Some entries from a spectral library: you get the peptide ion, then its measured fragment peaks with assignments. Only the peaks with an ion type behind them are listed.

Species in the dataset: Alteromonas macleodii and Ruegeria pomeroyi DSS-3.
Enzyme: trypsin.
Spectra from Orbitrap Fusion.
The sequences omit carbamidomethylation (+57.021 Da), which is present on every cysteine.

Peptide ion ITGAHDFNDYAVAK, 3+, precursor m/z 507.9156
peak 218.149 I=100 y2
peak 187.144 I=53 a2
peak 704.826 I=44 y13(2+)
peak 590.274 I=42 y10(2+)
peak 1042.481 I=36 y9
peak 317.218 I=33 y3
peak 253.093 I=29 int HD
peak 551.318 I=26 y5
peak 388.254 I=26 y4
peak 215.139 I=22 b2
peak 927.457 I=20 y8
peak 654.303 I=19 y12(2+)
peak 367.171 I=18 int TGAH
peak 200.139 I=18 y2-H2O
peak 381.151 I=17 int GAHD
peak 266.124 I=17 int GAH
peak 235.107 I=12 int YA
peak 780.388 I=11 y7
peak 159.076 I=10 int TG
peak 666.346 I=10 y6
peak 171.112 I=9 int AV
peak 201.123 I=9 y2-NH3
peak 209.103 I=8 int AH
peak 696.318 I=8 y13-NH3(2+)
Estimated probability: 0.99

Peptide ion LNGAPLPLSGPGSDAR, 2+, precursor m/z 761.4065
peak 1166.619 I=100 y12
peak 956.479 I=93 y10
peak 285.155 I=67 b3
peak 226.118 I=34 int GAP
peak 478.742 I=32 y10(2+)
peak 246.156 I=31 y2
peak 175.119 I=25 y1
peak 356.193 I=25 b4
peak 228.133 I=22 b2
peak 183.149 I=20 int PL-CO
peak 211.143 I=18 int PL
peak 746.344 I=18 y8
peak 659.308 I=14 y7
peak 328.198 I=13 a4
peak 243.107 I=12 int NGA
peak 338.183 I=11 b4-H2O
peak 267.144 I=9 b3-H2O
peak 602.286 I=6 y6
peak 1294.676 I=4 y14
Estimated probability: 0.99